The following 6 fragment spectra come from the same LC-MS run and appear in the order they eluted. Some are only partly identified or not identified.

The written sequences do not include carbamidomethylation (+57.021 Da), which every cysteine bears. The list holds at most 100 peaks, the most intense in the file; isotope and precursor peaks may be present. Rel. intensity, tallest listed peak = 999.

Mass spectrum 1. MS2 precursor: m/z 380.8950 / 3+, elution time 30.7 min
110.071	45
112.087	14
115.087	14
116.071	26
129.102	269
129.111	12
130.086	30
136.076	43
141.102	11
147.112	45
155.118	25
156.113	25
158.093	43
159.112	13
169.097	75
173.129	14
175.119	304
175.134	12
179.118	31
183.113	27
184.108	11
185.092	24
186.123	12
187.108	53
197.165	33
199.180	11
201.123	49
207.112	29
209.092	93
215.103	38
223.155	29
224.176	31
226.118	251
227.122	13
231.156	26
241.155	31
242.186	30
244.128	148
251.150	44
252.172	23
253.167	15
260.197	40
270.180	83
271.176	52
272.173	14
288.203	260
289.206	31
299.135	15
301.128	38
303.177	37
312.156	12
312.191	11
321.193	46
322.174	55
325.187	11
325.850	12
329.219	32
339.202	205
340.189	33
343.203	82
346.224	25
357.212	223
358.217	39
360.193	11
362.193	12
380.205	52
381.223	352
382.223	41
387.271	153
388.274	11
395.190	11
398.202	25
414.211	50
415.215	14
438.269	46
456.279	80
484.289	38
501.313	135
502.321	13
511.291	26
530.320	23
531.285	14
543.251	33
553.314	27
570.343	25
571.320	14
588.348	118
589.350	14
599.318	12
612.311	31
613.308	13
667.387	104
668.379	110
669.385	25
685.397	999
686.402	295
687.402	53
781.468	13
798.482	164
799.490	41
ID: VDKLPSNVLR - secure
Assignments: 112.087: imm. R-17 | 158.093: y1-17 | 175.119: y1 | 185.092: PS internal | 187.108: a2 | 215.103: b2 | 242.186: KL internal | 244.128: DK internal | 271.176: y2-17 | 288.203: y2 | 289.206: y2+i | 299.135: PSN internal | 325.187: b3-18 | 357.212: DKL internal | 358.217: DKL internal+i | 387.271: y3 | 388.274: y3+i | 398.202: PSNV internal | 438.269: b4-18 | 456.279: b4 | 484.289: y4-17 | 501.313: y4 | 502.321: y4+i | 511.291: PSNVL internal | 571.320: y5-17 | 588.348: y5 | 589.350: y5+i | 667.387: y6-18 | 685.397: y6 | 686.402: y6+i | 687.402: y6+2i | 798.482: y7 | 799.490: y7+i

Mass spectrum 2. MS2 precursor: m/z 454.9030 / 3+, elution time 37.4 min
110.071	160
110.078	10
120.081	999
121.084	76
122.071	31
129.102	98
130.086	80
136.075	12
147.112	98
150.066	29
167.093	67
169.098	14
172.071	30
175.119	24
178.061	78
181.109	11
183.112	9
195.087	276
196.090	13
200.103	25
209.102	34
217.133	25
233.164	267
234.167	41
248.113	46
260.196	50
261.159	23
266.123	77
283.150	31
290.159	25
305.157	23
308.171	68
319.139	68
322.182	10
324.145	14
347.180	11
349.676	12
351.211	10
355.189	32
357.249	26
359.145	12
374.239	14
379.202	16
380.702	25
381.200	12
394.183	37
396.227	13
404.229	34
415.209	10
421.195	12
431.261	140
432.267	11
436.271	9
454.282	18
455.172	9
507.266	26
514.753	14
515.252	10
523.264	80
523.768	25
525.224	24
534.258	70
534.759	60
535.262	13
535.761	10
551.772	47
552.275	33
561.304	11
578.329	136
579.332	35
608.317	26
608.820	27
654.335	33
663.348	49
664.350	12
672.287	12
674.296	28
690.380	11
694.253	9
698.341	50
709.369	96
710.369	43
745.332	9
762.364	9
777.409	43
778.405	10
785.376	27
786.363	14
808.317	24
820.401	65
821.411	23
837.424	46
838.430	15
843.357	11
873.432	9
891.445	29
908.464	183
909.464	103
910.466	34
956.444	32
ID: FLGHAQMFGNIK - secure
Assignments: 110.071: imm. H | 120.081: imm. F | 121.084: imm. F+i | 129.102: y1-18 | 130.086: y1-17 | 147.112: y1 | 167.093: GH-28 internal | 172.071: GN internal | 181.109: HA-28 internal | 195.087: GH internal | 196.090: GH internal+i | 200.103: AQ internal | 209.102: HA internal | 233.164: a2 | 234.167: a2+i | 260.196: y2 | 261.159: b2 | 266.123: GHA internal | 308.171: LGH internal | 319.139: FGN internal | 355.189: y6^2 | 374.239: y3 | 394.183: GHAQ internal | 431.261: y4 | 432.267: y4+i | 514.753: y9-17^2 | 515.252: y9-17^2+i | 523.264: y9^2 | 523.768: y9^2+i | 551.772: y10^2 | 552.275: y10^2+i | 561.304: y5-17 | 578.329: y5 | 579.332: y5+i | 608.317: y11^2 | 608.820: y11^2+i | 654.335: b6 | 709.369: y6 | 710.369: y6+i | 785.376: b7 | 820.401: y7-17 | 821.411: y7-17+i | 837.424: y7 | 838.430: y7+i | 891.445: y8-17 | 908.464: y8 | 909.464: y8+i | 910.466: y8+2i

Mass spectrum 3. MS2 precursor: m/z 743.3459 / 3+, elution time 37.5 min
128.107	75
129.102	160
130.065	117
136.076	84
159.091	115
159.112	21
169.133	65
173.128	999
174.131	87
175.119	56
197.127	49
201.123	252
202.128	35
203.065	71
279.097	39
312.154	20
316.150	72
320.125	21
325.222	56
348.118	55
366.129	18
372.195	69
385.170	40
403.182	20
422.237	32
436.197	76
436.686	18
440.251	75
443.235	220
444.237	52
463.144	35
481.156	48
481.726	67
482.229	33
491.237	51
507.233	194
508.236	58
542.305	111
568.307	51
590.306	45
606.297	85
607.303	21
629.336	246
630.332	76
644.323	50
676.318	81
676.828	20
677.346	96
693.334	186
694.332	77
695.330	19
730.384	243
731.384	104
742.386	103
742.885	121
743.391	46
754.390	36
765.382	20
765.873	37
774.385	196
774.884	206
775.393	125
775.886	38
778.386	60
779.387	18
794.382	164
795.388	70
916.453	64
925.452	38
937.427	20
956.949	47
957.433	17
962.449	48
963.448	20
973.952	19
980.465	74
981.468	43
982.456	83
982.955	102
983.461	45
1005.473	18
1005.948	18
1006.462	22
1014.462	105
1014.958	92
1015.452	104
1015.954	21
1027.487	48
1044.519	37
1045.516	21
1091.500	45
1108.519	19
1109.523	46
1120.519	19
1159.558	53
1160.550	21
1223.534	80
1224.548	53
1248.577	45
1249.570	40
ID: TVDSYDPVKDQWTSVANM[Oxidation]R - secure
Assignments: 136.076: imm. Y | 159.091: imm. W | 169.133: PV-28 internal | 173.128: a2 | 174.131: a2+i | 175.119: y1 | 197.127: PV internal | 201.123: b2 | 202.128: b2+i | 203.065: DS internal | 279.097: YD internal | 312.154: DPV internal | 316.150: b3 | 325.222: PVK internal | 348.118: DSY-18 internal | 366.129: DSY internal | 385.170: b4-18 | 403.182: b4 | 436.197: y3 | 440.251: DPVK internal | 443.235: y4-64 | 444.237: y4-64+i | 481.156: DSYD internal | 481.726: y8-18^2 | 482.229: y8-18^2+i | 507.233: y4 | 508.236: y4+i | 542.305: y5-64 | 568.307: PVKDQ internal | 606.297: y5 | 607.303: y5+i | 629.336: y6-64 | 644.323: y11-64^2 | 676.318: y11^2 | 693.334: y6 | 694.332: y6+i | 695.330: y6+2i | 730.384: y7-64 | 731.384: y7-64+i | 742.386: y13-64^2 | 742.885: y13-64^2+i | 743.391: y13-64^2+2i | 754.390: PVKDQW internal | 765.382: y13-18^2 | 765.873: y13-17^2 | 774.385: y13^2 | 774.884: y13^2+i | 775.393: y13^2+2i | 794.382: y7 | 795.388: y7+i | 956.949: y16^2 | 962.449: y8-18 | 963.448: y8-18+i | 980.465: y8 | 981.468: y8+i | 982.456: y17-64^2 | 982.955: y17-64^2+i | 983.461: y17-64^2+2i | 1005.948: y17-17^2 | 1014.462: y17^2 | 1014.958: y17^2+i | 1015.452: y17^2+2i | 1015.954: y17^2+3i | 1044.519: y9-64 | 1045.516: y9-64+i | 1091.500: y9-17 | 1108.519: y9 | 1120.519: b10 | 1223.534: y10 | 1248.577: b11 | 1249.570: b11+i

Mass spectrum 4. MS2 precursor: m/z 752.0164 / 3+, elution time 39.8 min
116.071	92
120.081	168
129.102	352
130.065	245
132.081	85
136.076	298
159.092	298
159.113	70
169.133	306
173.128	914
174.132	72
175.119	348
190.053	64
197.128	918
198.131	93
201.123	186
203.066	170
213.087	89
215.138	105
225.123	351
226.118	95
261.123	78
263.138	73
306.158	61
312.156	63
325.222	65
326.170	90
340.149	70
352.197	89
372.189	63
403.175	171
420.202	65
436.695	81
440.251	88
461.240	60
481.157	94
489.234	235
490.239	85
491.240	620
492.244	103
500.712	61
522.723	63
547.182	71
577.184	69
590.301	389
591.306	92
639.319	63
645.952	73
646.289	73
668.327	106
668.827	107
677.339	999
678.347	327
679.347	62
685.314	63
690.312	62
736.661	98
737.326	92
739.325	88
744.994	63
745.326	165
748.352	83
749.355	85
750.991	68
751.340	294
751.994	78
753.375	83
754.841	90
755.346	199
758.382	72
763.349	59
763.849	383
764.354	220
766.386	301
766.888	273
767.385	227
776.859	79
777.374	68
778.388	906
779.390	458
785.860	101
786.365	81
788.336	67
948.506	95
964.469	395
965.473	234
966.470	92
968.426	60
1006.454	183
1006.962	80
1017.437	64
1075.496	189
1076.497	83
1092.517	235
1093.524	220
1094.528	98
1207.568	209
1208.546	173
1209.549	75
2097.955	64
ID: [Acetyl]-TVDSYDPVKDQWTSVANMR - secure
Assignments: 116.071: a1 | 136.076: imm. Y | 159.092: imm. W | 169.133: PV-28 internal | 175.119: y1 | 197.128: PV internal | 198.131: PV internal+i | 203.066: DS internal | 213.087: DP internal | 215.138: a2 | 225.123: b2-18 | 306.158: y2 | 312.156: DPV internal | 325.222: PVK internal | 340.149: b3-18 | 372.189: KDQ internal | 403.175: y3-17 | 420.202: y3 | 440.251: DPVK internal | 481.157: DSYD internal | 491.240: y4 | 492.244: y4+i | 590.301: y5 | 591.306: y5+i | 668.327: y11^2 | 668.827: y11^2+i | 677.339: y6 | 678.347: y6+i | 679.347: y6+2i | 766.386: y13^2 | 766.888: y13^2+i | 767.385: y13^2+2i | 778.388: y7 | 779.390: y7+i | 964.469: y8 | 965.473: y8+i | 966.470: y8+2i | 1006.454: y17^2 | 1006.962: y17^2+i | 1075.496: y9-17 | 1076.497: y9-17+i | 1092.517: y9 | 1093.524: y9+i | 1094.528: y9+2i

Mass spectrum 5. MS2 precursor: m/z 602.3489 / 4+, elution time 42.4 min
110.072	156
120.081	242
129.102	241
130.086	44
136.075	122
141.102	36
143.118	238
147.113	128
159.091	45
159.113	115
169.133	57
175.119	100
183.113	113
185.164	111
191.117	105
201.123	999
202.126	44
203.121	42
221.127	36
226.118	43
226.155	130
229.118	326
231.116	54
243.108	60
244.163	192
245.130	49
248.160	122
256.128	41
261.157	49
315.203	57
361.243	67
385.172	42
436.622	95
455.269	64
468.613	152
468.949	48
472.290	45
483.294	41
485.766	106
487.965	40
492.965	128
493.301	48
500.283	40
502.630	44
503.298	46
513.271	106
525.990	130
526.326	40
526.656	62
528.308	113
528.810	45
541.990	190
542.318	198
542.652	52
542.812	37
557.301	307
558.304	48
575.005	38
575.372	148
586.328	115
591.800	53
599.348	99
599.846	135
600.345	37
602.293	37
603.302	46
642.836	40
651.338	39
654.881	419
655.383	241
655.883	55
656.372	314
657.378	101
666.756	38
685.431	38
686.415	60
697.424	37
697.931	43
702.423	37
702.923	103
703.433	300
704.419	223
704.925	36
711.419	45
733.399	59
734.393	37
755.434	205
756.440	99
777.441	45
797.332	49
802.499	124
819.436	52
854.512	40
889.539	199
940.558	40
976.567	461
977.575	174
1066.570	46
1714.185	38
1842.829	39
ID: TRLRTPMNLPKLMVVVGGQAPK - secure
Assignments: 129.102: y1-18 | 130.086: y1-17 | 147.113: y1 | 226.155: y2-18 | 243.108: GGQ internal | 244.163: y2 | 315.203: y3 | 485.766: b8^2 | 500.283: y5 | 542.318: b9^2 | 557.301: y6 | 558.304: y6+i | 654.881: b11^2 | 655.383: b11^2+i | 655.883: b11^2+2i | 656.372: y7 | 657.378: y7+i | 702.423: b12-18^2 | 702.923: b12-17^2 | 711.419: b12^2 | 755.434: y8 | 756.440: y8+i | 854.512: y9 | 1066.570: b9-17

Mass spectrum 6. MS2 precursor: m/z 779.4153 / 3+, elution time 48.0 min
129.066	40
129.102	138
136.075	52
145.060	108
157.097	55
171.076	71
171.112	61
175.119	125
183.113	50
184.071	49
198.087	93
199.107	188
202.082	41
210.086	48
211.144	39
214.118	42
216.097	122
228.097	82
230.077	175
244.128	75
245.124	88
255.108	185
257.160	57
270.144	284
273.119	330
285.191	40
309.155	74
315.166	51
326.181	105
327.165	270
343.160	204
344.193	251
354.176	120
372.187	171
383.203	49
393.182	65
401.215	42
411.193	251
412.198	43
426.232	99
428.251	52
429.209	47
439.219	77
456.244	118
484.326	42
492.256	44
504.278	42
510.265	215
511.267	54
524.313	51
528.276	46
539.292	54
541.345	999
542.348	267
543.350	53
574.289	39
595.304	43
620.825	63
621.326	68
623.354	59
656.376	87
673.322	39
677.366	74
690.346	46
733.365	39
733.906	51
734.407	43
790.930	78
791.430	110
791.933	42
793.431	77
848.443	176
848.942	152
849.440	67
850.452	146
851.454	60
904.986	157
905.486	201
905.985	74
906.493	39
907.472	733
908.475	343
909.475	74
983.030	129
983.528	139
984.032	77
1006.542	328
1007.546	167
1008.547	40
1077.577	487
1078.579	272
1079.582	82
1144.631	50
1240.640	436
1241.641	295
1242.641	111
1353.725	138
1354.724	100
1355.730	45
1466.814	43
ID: SGAGVGVLN[Deamidated]NLLYAVGGHDGPLVR - favoured; alternatively SGAGVGVLNN[Deamidated]LLYAVGGHDGPLVR - outside chance
Assignments, taking the likeliest candidate: 129.066: GA internal | 129.102: GV-28 internal | 136.075: imm. Y | 145.060: b2 | 157.097: GV internal | 171.112: AV internal | 175.119: y1 | 198.087: b3-18 | 202.082: N[Deamidated]N-28 internal | 211.144: PL internal | 214.118: GVG internal | 216.097: b3 | 230.077: N[Deamidated]N internal | 245.124: a4 | 255.108: b4-18 | 257.160: y2-17 | 273.119: b4 | 343.160: LN[Deamidated]N internal | 344.193: a5 | 354.176: b5-18 | 372.187: b5 | 401.215: a6 | 411.193: b6-18 | 412.198: b6-18+i | 429.209: b6 | 456.244: LN[Deamidated]NL internal | 484.326: y4 | 504.278: NLLY internal | 510.265: b7-18 | 511.267: b7-18+i | 524.313: y5-17 | 528.276: b7 | 539.292: y11^2 | 541.345: y5 | 542.348: y5+i | 543.350: y5+2i | 620.825: y12^2 | 621.326: y12^2+i | 623.354: b8-18 | 656.376: y6 | 677.366: y13^2 | 733.906: y14^2 | 734.407: y14^2+i | 790.930: y15^2 | 791.430: y15^2+i | 791.933: y15^2+2i | 793.431: y7 | 848.443: y16^2 | 848.942: y16^2+i | 849.440: y16^2+2i | 850.452: y8 | 851.454: y8+i | 904.986: y17^2 | 905.486: y17^2+i | 905.985: y17^2+2i | 906.493: y17^2+3i | 907.472: y9 | 908.475: y9+i | 909.475: y9+2i | 983.030: y19^2 | 983.528: y19^2+i | 984.032: y19^2+2i | 1006.542: y10 | 1007.546: y10+i | 1008.547: y10+2i | 1077.577: y11 | 1078.579: y11+i | 1079.582: y11+2i | 1240.640: y12 | 1241.641: y12+i | 1242.641: y12+2i | 1353.725: y13 | 1354.724: y13+i | 1355.730: y13+2i | 1466.814: y14

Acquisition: Species sampled: Homo sapiens. Enzyme used for proteolysis: trypsin. Tandem mass spectra were obtained by HCD.